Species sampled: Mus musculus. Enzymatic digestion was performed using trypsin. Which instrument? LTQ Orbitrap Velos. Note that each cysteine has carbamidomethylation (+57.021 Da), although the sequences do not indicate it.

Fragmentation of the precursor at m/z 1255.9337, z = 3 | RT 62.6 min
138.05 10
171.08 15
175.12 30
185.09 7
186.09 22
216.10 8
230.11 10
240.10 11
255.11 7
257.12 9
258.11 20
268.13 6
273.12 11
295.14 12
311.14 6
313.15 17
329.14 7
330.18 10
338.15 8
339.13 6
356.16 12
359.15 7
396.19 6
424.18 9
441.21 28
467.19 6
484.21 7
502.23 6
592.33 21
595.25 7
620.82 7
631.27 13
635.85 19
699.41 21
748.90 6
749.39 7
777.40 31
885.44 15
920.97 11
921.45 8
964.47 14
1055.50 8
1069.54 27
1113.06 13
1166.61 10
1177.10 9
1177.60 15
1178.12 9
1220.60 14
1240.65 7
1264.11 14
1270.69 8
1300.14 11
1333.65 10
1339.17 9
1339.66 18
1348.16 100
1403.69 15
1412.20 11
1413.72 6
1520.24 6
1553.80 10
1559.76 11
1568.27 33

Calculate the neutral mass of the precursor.
Subtract 1.00728 from the m/z and multiply the result by 3: 3764.779 Da.

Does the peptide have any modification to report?
Negative.

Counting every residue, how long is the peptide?
39 residues long.

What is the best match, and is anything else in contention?
ANSTQEPSQQPASSGASPLSASEGPESPGSSRPSVAGLR (confidence 99%)

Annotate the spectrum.
175.12	y_1
699.41	y_7
592.33	y_12^2
1270.69	y_13
635.85	y_13^2
748.90	y_15^2
1553.80	y_16
777.40	y_16^2
885.44	y_18^2
920.97	y_19^2
964.47	y_20^2
1069.54	y_22^2
1113.06	y_23^2
1177.10	y_25^2
1220.60	y_26^2
1264.11	y_27^2
1348.16	y_29^2
1412.20	y_30^2
1568.27	y_33^2
186.09	b_2
273.12	b_3
502.23	b_5
631.27	b_6
1166.61	y_12-NH3
1339.17	y_29-H2O^2
1339.66	y_29-NH3^2
1403.69	y_30-NH3^2
1559.76	y_33-NH3^2
255.11	b_3-H2O
356.16	b_4-H2O
484.21	b_5-H2O
185.09	internal PS
216.10	internal SQ
230.11	internal TQ
240.10	internal QE-H2O
257.12	internal QQ
258.11	internal QE
295.14	internal PSQ-H2O
313.15	internal PSQ
329.14	internal SPGS
359.15	internal TQE
441.21	internal PSQQ
1177.60	y_25^2 M+1

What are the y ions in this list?
y1, y7, y12, y13, y15, y16, y18, y19, y20, y22, y23, y25, y26, y27, y29, y30 and y33.